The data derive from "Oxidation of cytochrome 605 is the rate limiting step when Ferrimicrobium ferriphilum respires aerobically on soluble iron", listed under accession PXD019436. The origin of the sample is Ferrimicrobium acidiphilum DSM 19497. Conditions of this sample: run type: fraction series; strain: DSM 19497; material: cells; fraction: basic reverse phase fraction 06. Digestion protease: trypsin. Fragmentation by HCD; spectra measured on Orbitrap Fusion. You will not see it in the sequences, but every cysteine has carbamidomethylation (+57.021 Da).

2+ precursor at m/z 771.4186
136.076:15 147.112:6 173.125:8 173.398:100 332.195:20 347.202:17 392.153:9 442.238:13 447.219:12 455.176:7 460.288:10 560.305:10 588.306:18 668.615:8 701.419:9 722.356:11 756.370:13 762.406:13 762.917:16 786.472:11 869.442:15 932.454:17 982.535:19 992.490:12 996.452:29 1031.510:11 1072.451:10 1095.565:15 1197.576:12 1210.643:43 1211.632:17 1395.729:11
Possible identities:
1. GRIDGQELILDGQK - very strong, 99%
Modified residues: none
Chemical formula: C65H112N20O23
Share of listed intensity explained: 38%
Bonds covered: 7 of 13
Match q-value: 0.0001
Source protein: Acryloyl-CoA reductase (NADH) (acrC, A0A0D8FYG6)
Organism: Ferrimicrobium acidiphilum
Ion assignments: 147.112: y1 | 332.195: y3 | 442.238: b4 | 447.219: y4 | 560.305: y5 | 756.370: b7 | 762.406: prec-H2O(2+) | 762.917: prec-NH3(2+) | 786.472: y7 | 869.442: b8 | 982.535: b9 | 1210.643: b11 | 1395.729: b13